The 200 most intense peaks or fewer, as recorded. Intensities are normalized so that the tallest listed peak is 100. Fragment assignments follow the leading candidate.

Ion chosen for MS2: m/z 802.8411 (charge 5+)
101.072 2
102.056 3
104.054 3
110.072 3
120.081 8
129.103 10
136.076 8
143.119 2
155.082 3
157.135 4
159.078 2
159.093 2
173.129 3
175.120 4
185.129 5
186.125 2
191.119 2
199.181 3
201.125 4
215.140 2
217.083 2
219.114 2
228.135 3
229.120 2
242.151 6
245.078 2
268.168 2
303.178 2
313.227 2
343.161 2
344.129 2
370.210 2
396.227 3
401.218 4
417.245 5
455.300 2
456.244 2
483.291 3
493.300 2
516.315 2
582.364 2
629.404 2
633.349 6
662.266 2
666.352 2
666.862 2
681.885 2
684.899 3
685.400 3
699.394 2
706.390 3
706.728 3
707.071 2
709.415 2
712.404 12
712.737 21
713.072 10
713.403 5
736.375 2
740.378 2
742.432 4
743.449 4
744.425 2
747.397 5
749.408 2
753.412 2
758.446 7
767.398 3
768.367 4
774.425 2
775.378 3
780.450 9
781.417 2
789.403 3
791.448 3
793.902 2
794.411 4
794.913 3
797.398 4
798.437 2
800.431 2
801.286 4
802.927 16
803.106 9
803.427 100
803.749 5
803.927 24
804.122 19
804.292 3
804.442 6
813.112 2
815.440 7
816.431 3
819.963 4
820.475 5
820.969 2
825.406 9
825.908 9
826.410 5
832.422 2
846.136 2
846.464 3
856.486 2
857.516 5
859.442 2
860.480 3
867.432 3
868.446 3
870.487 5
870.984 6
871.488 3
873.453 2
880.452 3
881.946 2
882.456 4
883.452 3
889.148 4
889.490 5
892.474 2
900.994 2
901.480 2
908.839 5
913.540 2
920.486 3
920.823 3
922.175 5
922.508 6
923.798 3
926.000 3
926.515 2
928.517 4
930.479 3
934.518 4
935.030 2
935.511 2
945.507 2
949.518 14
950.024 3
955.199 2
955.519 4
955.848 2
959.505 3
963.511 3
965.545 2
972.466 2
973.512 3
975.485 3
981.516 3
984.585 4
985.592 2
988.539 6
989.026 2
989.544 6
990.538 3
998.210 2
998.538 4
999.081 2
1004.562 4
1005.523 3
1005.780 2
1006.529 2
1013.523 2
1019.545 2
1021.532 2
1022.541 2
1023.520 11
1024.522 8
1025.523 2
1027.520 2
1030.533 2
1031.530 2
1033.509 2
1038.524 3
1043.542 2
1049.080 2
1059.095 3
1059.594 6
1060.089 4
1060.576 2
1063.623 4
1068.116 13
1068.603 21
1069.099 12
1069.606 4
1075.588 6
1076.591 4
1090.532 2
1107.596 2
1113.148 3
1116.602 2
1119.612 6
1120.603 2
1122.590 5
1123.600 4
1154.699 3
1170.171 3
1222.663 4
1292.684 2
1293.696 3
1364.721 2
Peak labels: 101.07 [Imm-Q] | 102.06 [Imm-E] | 104.05 [Imm-M] | 120.08 [Imm-F] | 136.08 [Imm-Y] | 157.14 [a2+] | 175.12 [y1+] | 185.13 [b2+] | 228.14 [int AGV] | 242.15 [b3+] | 268.17 [int IPG] | 343.16 [int AGVD] | 344.13 [int PMD] | 396.23 [int PGLQ] | 401.22 [y3+] | 456.24 [b5+] | 662.27 [int PMDFNG] | 666.35 [b12++] | 684.90 [y13++] | 685.40 [y13++ M+1] | 712.40 [y21+++] | 712.74 [y21+++ M+1] | 713.07 [y21+++ M+2] | 713.40 [y21+++ M+3] | 743.45 [y6+] | 747.40 [b7+] | 791.45 [y15++] | 819.96 [y16++] | 825.41 [b15++] | 825.91 [b15++ M+1] | 826.41 [b15++ M+2] | 860.48 [b8+] | 870.49 [y17++] | 870.98 [y17++ M+1] | 871.49 [y17++ M+2] | 881.95 [b16++] | 913.54 [y8+] | 926.00 [y18-NH3++] | 934.52 [y18++] | 984.59 [y9+] | 985.59 [y9+ M+1] | 988.54 [b9+] | 989.54 [b9+ M+1] | 1059.10 [y21-H2O++] | 1059.59 [y21-NH3++] | 1060.09 [y21-NH3++ M+1] | 1068.12 [y21++] | 1154.70 [y11+]
Best match: IAGVDYKLQPMDFNGIIPGLQTGNVDVGIAGITIKPER
Confidence: 0.99
Formula: C180H293N47O54S
Theoretical neutral mass: 4009.1347 Da
Bonds covered: 21 of 37
From protein: Glutamine ABC transporter, periplasmic glutamine-binding protein (glnH, Q72FV6)

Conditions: The study's record names Nitratidesulfovibrio vulgaris str. Hildenborough and Methanococcus maripaludis S2. Conditions of this sample: material: whole cells; medium: CCMA medium, anaerobic, 37 °C; time: stationary phase. Enzyme: trypsin. Precursors were fragmented using HCD; instrument: Orbitrap Exploris 480.